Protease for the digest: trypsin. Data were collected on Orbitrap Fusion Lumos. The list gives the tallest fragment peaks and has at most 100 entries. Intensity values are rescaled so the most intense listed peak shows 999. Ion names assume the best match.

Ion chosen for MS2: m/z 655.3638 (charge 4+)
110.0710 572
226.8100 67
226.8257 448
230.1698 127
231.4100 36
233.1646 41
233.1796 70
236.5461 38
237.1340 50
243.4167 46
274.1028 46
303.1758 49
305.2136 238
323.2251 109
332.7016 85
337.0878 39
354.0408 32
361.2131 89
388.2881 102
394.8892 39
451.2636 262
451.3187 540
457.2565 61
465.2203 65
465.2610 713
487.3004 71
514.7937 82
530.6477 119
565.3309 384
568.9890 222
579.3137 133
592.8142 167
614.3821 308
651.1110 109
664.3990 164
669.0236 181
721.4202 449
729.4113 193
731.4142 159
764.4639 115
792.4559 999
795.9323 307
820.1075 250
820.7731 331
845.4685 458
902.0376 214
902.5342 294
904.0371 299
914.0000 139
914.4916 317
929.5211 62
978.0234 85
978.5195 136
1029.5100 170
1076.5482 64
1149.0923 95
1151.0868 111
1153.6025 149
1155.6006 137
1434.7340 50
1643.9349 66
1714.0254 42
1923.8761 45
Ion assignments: 451.3187 is y1, 614.3821 is y2, 729.4113 is y3, 914.4916 is y5, 1029.5100 is y6, 731.4142 is y7^2, 795.9323 is y8^2, 845.4685 is y9^2, 914.0000 is y10^2, 978.0234 is y12^2, 565.3309 is b2, 664.3990 is b3, 721.4202 is b4, 792.4559 is b5, 929.5211 is b6, 465.2610 is b6^2, 514.7937 is b7^2, 579.3137 is b8^2, 530.6477 is b9^3, 568.9890 is b10^3, 669.0236 is b13^3, 764.4639 is a5, 651.1110 is parent-NH3^4, 237.1340 is internal HV, 110.0710 is imm. H, 305.2136 is whole tag, 978.5195 is y12^2 iso1
Candidate: (tmtpro)-PYVGAHVEK(tmtpro)DGQDYK(tmtpro) (confidence 0.99)
Calculated mass: 2617.4322 Da | Bonds covered: 12 of 14 | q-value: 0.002 | Protein match: Putative formyltransferase (Bd1681, Q6MMF2) | Protein positions: 227-241